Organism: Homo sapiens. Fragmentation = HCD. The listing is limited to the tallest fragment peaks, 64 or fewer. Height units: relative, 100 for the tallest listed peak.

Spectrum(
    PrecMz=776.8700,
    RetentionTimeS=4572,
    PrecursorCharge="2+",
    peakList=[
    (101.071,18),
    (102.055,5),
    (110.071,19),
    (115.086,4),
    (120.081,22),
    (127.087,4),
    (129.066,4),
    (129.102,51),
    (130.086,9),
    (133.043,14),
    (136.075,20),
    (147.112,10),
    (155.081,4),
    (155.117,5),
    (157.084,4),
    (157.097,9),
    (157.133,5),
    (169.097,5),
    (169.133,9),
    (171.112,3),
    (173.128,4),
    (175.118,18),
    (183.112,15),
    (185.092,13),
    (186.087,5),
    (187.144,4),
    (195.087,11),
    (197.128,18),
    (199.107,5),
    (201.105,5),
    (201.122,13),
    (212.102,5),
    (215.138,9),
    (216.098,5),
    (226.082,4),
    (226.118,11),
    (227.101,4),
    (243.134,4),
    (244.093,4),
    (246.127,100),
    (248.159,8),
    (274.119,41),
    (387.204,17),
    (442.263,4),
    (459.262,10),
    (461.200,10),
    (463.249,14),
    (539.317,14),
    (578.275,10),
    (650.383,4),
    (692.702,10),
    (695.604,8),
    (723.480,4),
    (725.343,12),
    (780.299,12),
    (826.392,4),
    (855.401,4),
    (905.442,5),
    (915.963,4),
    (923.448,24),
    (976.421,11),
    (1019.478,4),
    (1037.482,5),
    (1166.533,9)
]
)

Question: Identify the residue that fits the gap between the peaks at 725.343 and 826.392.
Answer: It works out to 101.049, which fits threonine (T) (residue mass 101.048).

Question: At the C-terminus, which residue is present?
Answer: It is lysine (K).

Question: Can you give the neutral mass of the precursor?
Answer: 1551.725 Da, calculated as (m/z − 1.00728) × 2.

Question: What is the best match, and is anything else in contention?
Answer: C(+57.02)LIENPTFDSQTK (99%)

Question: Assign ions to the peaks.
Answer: {"147.112": "y1 +K", "248.159": "y2 +T", "463.249": "y4 +SQ", "578.275": "y5 +D", "725.343": "y6 +F", "826.392": "y7 +T", "923.448": "y8 +P", "1037.482": "y9 +N", "1166.533": "y10 +E", "274.119": "b2 +C(+57.02)L", "387.204": "b3 +I", "129.102": "y1-H2O", "130.086": "y1-NH3", "905.442": "y8-H2O", "1019.478": "y9-H2O", "133.043": "a1", "246.127": "a2", "171.112": "int PT-CO", "199.107": "int PT", "212.102": "int NP", "215.138": "int IE-CO", "216.098": "int SQ", "226.082": "int EN-H2O", "243.134": "int IE", "244.093": "int EN", "461.200": "int PTFD", "101.071": "imm(Q)", "102.055": "imm(E)", "120.081": "imm(F)"}

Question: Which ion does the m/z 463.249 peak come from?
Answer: Ion y4 is the peak at m/z 463.249: the last 4 residues (SQTK), charge 1+.

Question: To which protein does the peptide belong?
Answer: DNA topoisomerase 2-beta (TOP2B, Q02880), residues 387 to 399.

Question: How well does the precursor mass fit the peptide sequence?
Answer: The error is +1.0 ppm relative to the theoretical m/z of 776.8692.